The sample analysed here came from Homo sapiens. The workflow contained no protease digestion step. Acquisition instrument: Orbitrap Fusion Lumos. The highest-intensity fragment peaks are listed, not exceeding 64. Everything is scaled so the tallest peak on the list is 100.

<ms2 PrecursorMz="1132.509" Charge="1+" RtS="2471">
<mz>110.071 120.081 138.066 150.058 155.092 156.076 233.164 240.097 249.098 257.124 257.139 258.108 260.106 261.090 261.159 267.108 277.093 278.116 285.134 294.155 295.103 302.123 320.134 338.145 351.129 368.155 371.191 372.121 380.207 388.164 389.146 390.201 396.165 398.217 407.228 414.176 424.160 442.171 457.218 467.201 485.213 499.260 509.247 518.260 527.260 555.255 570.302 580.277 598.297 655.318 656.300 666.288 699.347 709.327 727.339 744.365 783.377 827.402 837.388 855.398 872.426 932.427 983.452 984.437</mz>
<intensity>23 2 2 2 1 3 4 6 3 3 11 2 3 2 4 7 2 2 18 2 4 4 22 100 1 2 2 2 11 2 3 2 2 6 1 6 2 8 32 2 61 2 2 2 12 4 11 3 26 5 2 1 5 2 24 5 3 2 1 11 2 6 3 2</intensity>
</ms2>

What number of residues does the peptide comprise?
Residue count: 9.

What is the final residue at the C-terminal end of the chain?
That is methionine (M).

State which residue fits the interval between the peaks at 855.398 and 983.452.
For a gap of 128.054, the match is glutamine (Q), with residue mass 128.059.

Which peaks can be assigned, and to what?
y1	150.058
y2	278.116
y7	932.427
b3	338.145
b4	485.213
b5	598.297
b6	727.339
b7	855.398
b8	983.452
y2-H2O	260.106
y3-H2O	388.164
b4-H2O	467.201
b6-H2O	709.327
b7-H2O	837.388
a4	457.218
a5	570.302
a6	699.347
a7	827.402
internal-FL-CO	233.164
internal-EQ-H2O	240.097
internal-EH-H2O	249.098
internal-QQ	257.124
internal-HF-CO	257.139
internal-EQ	258.108
internal-FL	261.159
internal-EH	267.108
internal-HF	285.134
internal-LEQ	371.191
internal-FLE	390.201
internal-EHF-H2O	396.165
internal-HFL	398.217
internal-EHF	414.176
internal-FLEQ	518.260
internal-EHFL	527.260
imm. H	110.071
imm. F	120.081

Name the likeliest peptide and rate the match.
#1 AEHFLEQQM | 0.99

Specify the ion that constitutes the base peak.
Ion b3 is the peak at m/z 338.145: the first 3 residues (AEH), charge 1+.

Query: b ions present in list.
b3, b4, b5, b6, b7 and b8.

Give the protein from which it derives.
T-complex protein 1 subunit gamma (CCT3, P49368), residues 109 to 117.